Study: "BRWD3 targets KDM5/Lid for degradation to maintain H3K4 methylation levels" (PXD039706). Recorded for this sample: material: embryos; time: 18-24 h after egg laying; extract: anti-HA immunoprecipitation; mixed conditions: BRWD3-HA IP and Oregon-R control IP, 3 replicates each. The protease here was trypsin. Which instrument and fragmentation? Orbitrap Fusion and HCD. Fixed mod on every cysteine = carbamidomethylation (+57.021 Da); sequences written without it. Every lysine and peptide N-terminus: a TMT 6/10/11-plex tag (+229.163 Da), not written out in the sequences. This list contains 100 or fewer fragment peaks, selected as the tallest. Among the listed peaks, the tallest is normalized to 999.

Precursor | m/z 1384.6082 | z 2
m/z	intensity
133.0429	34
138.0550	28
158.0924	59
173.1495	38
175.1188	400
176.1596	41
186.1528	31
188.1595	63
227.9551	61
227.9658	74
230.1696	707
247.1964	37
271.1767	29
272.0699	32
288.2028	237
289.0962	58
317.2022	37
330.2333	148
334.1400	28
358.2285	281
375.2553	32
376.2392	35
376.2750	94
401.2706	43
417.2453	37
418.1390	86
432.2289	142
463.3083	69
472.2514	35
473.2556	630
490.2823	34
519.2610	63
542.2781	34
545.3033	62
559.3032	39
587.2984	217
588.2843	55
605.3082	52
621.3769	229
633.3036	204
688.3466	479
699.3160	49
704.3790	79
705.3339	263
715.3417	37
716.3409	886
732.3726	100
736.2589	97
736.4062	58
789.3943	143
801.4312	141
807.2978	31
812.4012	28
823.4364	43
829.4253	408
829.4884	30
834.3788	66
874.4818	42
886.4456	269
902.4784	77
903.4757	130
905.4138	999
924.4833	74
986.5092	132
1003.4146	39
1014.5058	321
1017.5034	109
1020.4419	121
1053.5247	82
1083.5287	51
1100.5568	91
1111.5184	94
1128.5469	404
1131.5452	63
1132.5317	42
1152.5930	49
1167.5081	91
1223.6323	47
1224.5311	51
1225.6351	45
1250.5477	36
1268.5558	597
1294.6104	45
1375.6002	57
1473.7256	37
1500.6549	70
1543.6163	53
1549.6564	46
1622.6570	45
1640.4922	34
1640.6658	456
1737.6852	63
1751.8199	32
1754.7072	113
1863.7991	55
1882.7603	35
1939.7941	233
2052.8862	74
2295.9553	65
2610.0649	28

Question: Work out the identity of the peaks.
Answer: 175.1188 (y1 +R) | 288.2028 (y2 +L) | 417.2453 (y3 +E) | 545.3033 (y4 +Q) | 705.3339 (y5 +C) | 834.3788 (y6 +E) | 905.4138 (y7 +A) | 1020.4419 (y8 +D) | 1167.5081 (y9 +F) | 1268.5558 (y10 +T) | 1543.6163 (y12 +CD) | 1640.6658 (y13 +P) | 1754.7072 (y14 +N) | 1882.7603 (y15 +Q) | 1939.7941 (y16 +G) | 2052.8862 (y17 +I) | 2295.9553 (y19 +NE) | 358.2285 (b1 +Q) | 473.2556 (b2 +D) | 587.2984 (b3 +N) | 716.3409 (b4 +E) | 829.4253 (b5 +I) | 886.4456 (b6 +G) | 1014.5058 (b7 +Q) | 1128.5469 (b8 +N) | 1500.6549 (b11 +PCD) | 1863.7991 (b14 +TFD) | 158.0924 (y1-NH3) | 271.1767 (y2-NH3) | 1003.4146 (y8-NH3) | 1250.5477 (y10-H2O) | 1622.6570 (y13-H2O) | 1737.6852 (y14-NH3) | 699.3160 (b4-NH3) | 812.4012 (b5-NH3) | 1111.5184 (b8-NH3) | 330.2333 (a1) | 559.3032 (a3) | 688.3466 (a4) | 801.4312 (a5) | 986.5092 (a7) | 1100.5568 (a8) | 1375.6002 (prec-H2O 2+) | 289.0962 (CQ internal) | 334.1400 (FDA internal) | 418.1390 (ECQ internal) | 736.2589 (PCDTFD internal) | 133.0429 (imm. C(cam)) | 230.1696 (cleaved tag)

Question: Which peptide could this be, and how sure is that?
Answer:
* QDNEIGQNPCDTFDAECQELR: 99%

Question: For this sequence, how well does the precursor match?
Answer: Since the calculated m/z is 1384.6081, the error works out to +0.1 ppm.